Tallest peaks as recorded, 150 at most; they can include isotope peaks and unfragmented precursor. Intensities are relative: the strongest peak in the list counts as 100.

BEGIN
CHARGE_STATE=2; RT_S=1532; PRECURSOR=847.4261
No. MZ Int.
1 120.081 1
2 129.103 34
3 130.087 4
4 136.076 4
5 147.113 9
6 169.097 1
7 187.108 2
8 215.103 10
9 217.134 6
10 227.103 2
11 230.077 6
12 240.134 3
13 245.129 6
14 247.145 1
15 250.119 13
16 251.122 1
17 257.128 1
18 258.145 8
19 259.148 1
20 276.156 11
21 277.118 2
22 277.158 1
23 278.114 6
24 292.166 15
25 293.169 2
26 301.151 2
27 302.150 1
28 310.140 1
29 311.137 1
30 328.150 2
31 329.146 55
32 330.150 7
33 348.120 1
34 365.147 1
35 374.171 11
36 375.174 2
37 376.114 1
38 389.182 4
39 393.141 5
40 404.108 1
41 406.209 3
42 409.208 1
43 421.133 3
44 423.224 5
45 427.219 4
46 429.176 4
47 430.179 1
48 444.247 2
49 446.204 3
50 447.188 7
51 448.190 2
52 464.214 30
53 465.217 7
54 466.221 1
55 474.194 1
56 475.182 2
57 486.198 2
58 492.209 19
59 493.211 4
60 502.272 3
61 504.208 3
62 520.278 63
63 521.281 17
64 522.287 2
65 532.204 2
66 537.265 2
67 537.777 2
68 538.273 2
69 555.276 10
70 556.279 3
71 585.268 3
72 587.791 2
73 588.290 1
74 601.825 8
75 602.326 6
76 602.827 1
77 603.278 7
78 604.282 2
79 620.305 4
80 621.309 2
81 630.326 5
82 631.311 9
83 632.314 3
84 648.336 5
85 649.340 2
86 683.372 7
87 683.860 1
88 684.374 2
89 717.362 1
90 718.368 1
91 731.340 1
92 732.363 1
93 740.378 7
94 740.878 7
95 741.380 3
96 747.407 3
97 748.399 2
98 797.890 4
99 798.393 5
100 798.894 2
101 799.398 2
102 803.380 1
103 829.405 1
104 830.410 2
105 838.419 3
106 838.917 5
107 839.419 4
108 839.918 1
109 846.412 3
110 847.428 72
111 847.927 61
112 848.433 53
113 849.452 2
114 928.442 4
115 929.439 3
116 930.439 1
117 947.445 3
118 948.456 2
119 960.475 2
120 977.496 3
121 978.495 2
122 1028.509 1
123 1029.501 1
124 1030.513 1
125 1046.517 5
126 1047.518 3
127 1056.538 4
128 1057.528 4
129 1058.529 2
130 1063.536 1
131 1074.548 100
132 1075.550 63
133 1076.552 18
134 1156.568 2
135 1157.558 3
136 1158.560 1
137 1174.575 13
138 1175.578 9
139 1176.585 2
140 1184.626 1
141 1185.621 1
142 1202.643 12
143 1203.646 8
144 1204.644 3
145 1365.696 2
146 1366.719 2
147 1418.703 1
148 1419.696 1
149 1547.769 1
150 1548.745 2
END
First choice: VDNYKPETVQPFEK - confident
Elemental formula: C77H116N18O25 | Calculated monoisotopic mass: 1692.8359 Da | Precursor mass error: +1.0 ppm | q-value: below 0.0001 | Taxon: Photorhabdus laumondii | Measured neutral mass: 1692.838 Da
Fragment assignments:
- 1074.55: y9
- 847.43: precursor 2+
- 1075.55: y9 13C
- 520.28: y4
- 847.93: precursor 2+ 13C
- 329.15: b3
- 848.43: precursor 2+ 13C2
- 129.10: y1-H2O
- 464.21: a4
- 492.21: b4
- 1076.55: y9 13C2
- 521.28: y4 13C
- 292.17: int(YK)
- 1174.58: b10
- 250.12: int(NY-CO)
- 1202.64: y10
- 374.17: int(PFE)
- 276.16: y2
- 215.10: b2
- 555.28: int(PETVQ)
- 147.11: y1
- 631.31: y5-NH3
- 1175.58: b10 13C
- 258.15: y2-H2O
- 601.83: y10 2+
- 1203.65: y10 13C
- 465.22: a4 13C
- 740.38: y12 2+
- 330.15: b3 13C
- 603.28: b5-NH3
- 740.88: y12 2+ 13C
- 278.11: int(NY)
- 245.13: int(PF)
- 230.08: int(DN)
- 602.33: y10 2+ 13C
- 217.13: int(PF-CO)
- 838.92: precursor-NH3 2+
- 1046.52: b9
- 648.34: y5
- 423.22: y3
- 393.14: int(DNY)
- 630.33: y5-H2O
- 798.39: y13 2+ 13C
- 130.09: y1-NH3
- 797.89: y13 2+
- 493.21: b4 13C
- 136.08: imm(Y)
- 839.42: precursor-NH3 2+ 13C
- 620.31: b5
- 1057.53: y9-NH3
- 1056.54: y9-H2O
- 427.22: int(PETV)
- 947.45: b8
- 741.38: y12 2+ 13C2
- 747.41: y6
- 1157.56: b10-NH3
- 1047.52: b9 13C
- 502.27: y4-H2O
- 977.50: y8
- 556.28: int(PETVQ) 13C
- 632.31: y5-NH3 13C
- 838.42: precursor-H2O 2+
- 406.21: int(NYK)
- 1204.64: y10 13C2
- 1176.59: b10 13C2
- 328.15: int(PET)
- 475.18: b4-NH3
- 375.17: int(PFE) 13C
- 537.78: y9 2+
- 301.15: a3
- 1156.57: b10-H2O
- 1058.53: y9-NH3 13C
- 604.28: b5-NH3 13C
- 799.40: y13 2+ 13C3
- 649.34: y5 13C
- 621.31: b5 13C
- 587.79: b10 2+
- 293.17: int(YK) 13C
- 227.10: int(PE)
- 948.46: b8 13C
- 1365.70: y11
- 187.11: a2
- 798.89: y13 2+ 13C2
- 960.48: y8-NH3
- 748.40: y6 13C
- 522.29: y4 13C2
- 538.27: y9 2+ 13C
- 1366.72: y11 13C
- 277.12: int(FE)
- 978.50: y8 13C
- 602.83: y10 2+ 13C2
- 717.36: b6
- 474.19: b4-H2O
- 1028.51: b9-H2O
- 251.12: int(NY-CO) 13C
- 259.15: y2-H2O 13C
- 839.92: precursor-NH3 2+ 13C2
- 120.08: imm(F)
- 1158.56: b10-NH3 13C
- 1029.50: b9-H2O 13C
- 311.14: b3-H2O
- 1419.70: b12 13C
- 310.14: int(PET-H2O)
- 277.16: y2 13C
- 1030.51: b9-H2O 13C2
- 1185.62: y10-NH3
- 1184.63: y10-H2O
- 1418.70: b12
- 588.29: b10 2+ 13C
- 466.22: a4 13C2

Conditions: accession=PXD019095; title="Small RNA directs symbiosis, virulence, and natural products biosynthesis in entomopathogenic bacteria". The material is from Photorhabdus laumondii. The peptides come from proteins digested with trypsin. What were the spectra measured on? Q Exactive.